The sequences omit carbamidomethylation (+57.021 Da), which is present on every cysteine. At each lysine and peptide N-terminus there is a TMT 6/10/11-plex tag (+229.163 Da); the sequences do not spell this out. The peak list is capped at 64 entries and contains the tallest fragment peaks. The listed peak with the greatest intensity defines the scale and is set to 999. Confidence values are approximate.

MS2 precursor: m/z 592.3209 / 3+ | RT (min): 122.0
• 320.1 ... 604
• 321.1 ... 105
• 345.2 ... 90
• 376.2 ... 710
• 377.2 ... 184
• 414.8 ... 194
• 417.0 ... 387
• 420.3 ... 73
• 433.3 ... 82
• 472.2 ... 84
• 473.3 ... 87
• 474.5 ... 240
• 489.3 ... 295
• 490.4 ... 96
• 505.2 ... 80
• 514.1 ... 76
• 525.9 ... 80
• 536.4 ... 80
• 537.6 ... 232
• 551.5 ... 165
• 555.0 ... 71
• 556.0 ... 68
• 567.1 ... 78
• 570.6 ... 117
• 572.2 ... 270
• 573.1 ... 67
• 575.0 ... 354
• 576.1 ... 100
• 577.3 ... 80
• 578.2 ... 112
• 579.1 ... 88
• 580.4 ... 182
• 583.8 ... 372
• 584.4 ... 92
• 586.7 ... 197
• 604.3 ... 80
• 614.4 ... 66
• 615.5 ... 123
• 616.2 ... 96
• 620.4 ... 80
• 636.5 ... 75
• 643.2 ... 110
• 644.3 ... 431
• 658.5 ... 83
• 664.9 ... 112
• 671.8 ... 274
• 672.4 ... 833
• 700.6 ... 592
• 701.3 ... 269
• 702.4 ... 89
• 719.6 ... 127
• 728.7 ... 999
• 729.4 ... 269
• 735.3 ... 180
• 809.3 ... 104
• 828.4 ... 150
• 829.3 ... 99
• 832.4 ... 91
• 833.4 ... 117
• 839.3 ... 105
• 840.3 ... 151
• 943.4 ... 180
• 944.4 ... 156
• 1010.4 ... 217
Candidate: EPCLVDPDMIK - confident
Modified residues: only the fixed ones
Molecular formula: C72[13C]8H133N15[15N]2O23S2
Calculated monoisotopic mass: 1773.9411 Da
Protein match: Tubulointerstitial nephritis antigen-like (TINAGL1, Q9GZM7)
Observed mass: 1773.941 Da
Order not fixed by the main ion series: E1-C3
Interpreted peaks: y1 = 376.2 | y1 isotope = 377.2 | b5 2+ = 414.8 | y5 2+ = 417.0 | b6 2+ or y2-NH3 = 472.2 | y6 2+ = 474.5 | y2 = 489.3 | y2 isotope = 490.4 | b8 2+ = 578.2 | y8 2+ = 580.4 | b3 = 616.2 | y3 = 620.4 | b9 2+ = 644.3 | b10 2+ = 700.6 | b4 = 729.4 | y4 = 735.3 | b5 = 828.4 | b5 isotope = 829.3 | y5 = 832.4 | b6 = 943.4

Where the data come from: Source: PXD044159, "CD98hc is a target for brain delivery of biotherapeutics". This sample is of Homo sapiens origin. The proteins underwent trypsin digestion. The peptide ions were fragmented by CID; the mass spectrometer was Orbitrap Fusion. Low-resolution MS/MS; allow 0.5 m/z on fragment masses.